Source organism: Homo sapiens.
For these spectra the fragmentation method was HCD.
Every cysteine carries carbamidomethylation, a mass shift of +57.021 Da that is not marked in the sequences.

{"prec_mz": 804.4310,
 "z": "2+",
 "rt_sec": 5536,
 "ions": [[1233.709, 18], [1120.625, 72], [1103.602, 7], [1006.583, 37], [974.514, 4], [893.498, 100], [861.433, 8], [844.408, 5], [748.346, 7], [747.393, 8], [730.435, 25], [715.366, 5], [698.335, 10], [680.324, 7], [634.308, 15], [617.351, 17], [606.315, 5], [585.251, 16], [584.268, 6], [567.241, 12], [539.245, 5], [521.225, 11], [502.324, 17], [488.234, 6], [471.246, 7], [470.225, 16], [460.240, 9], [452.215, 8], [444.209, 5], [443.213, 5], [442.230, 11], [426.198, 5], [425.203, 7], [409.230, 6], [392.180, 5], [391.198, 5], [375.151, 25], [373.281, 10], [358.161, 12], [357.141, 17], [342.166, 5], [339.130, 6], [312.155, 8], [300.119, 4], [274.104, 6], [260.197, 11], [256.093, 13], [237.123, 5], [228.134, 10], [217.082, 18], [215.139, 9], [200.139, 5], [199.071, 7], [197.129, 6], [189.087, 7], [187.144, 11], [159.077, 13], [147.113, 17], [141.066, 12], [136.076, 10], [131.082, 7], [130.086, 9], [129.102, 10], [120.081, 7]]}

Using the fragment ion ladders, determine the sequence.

Precursor at m/z 804.4310 and 2+, hence neutral mass 1606.847 Da.

y ladder as read from the C-terminus, with water plus a proton (19.018) as the base:
y1 147.113: +128.095 = K
y2 260.197: +113.084 = L/I
y3 373.281: +113.084 = L/I
y4 502.324: +129.043 = E
y5 617.351: +115.027 = D
y6 730.435: +113.084 = L/I
y7 893.498: +163.063 = Y
y8 1006.583: +113.085 = L/I
y9 1120.625: +114.042 = N
y10 1233.709: +113.084 = L/I
From the final y ion to the full peptide (MH+): 374.15 = an unread stretch

b-ion ladder, read starting at the N-terminus, from a single proton (1.007):
b2 159.077: +158.070 = a gap that fits A + S, or G + T (order open)
b3 274.104: +115.027 = D
b4 375.151: +101.047 = T
b5 488.234: +113.083 = L/I
b7 715.366: +227.132 = a gap that fits A + R, or L/I + N, or Q + V (order open)

Result: [158.070 Da]DTLNLYLDELLK, incomplete where a mass is shown. L stands for leucine or isoleucine, which have the same mass.

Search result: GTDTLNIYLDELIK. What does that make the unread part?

GT accounts for the 158.070 gap (calc. 158.069).
Whole peptide: calculated 1606.845 Da, measured 1606.847.

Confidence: 0.99
Matched peaks:
147.113,y1
260.197,y2
373.281,y3
502.324,y4
617.351,y5
730.435,y6
893.498,y7
1006.583,y8
1120.625,y9
1233.709,y10
159.077,b2
274.104,b3
375.151,b4
488.234,b5
715.366,b7
129.102,y1-18
130.086,y1-17
1103.602,y9-17
141.066,b2-18
256.093,b3-18
357.141,b4-18
470.225,b5-18
584.268,b6-18
585.251,b6-17
698.335,b7-17
131.082,a2
460.240,a5
187.144,TL-28 internal
189.087,TD-28 internal
197.129,TL-18 internal
199.071,TD-18 internal
200.139,LN-28 internal
215.139,TL internal
217.082,TD internal
228.134,LN internal
358.161,LDE internal
391.198,NIY internal
392.180,YLD internal
444.209,DTLN internal
471.246,LDEL internal
521.225,YLDE internal
136.076,imm Y